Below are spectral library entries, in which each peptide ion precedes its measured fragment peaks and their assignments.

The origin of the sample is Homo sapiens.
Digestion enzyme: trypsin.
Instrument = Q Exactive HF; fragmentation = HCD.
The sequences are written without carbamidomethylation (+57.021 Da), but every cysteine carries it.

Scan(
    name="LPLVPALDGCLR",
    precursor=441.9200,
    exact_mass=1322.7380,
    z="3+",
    ions={120.081: 9, 133.043: (4, "C(cam) immonium"), 141.018: 6, 141.102: (4, "PA-CO internal"), 145.061: 2, 156.113: 2, 158.044: 3, 158.092: (4, "y1-NH3"), 159.029: 2, 159.117: 14, 166.086: 6, 169.097: (11, "PA internal"), 172.071: 3, 175.119: (22, "y1"), 183.113: 3, 183.149: (15, "a2"), 185.165: (4, "LV-CO internal"), 190.082: 2, 197.127: (2, "VP internal"), 201.123: (3, "LD-CO internal"), 211.144: (44, "b2"), 213.160: (3, "LV internal"), 218.060: (5, "GC internal"), 224.619: (2, "y3++"), 229.119: (4, "LD internal"), 268.166: (2, "VPA internal"), 271.176: (8, "y2-NH3"), 282.180: (13, "PAL internal"), 282.217: 3, 288.202: (17, "y2"), 306.216: (4, "b3-H2O"), 310.212: (39, "PLV internal"), 315.074: 2, 324.228: (28, "b3"), 333.086: (6, "DGC internal"), 350.244: 3, 355.160: 2, 363.141: 4, 379.235: 4, 381.253: 2, 395.303: (21, "a4"), 397.206: (5, "PALD internal"), 407.267: (2, "PLVP internal"), 421.279: 3, 423.296: (49, "b4"), 448.234: (10, "y3"), 449.311: 6, 464.320: 3, 478.301: (10, "PLVPA internal"), 488.228: (3, "y4-NH3"), 492.309: 6, 505.254: (78, "y4"), 515.241: 2, 520.348: (6, "b5"), 563.390: (9, "a6"), 591.386: (34, "b6"), 602.270: (14, "y5-H2O"), 603.263: 7, 620.281: (100, "y5"), 630.269: 2, 715.351: (6, "y6-H2O"), 733.366: (14, "y6"), 804.403: (3, "y7"), 901.451: (5, "y8")}
)
ID confidence: 99%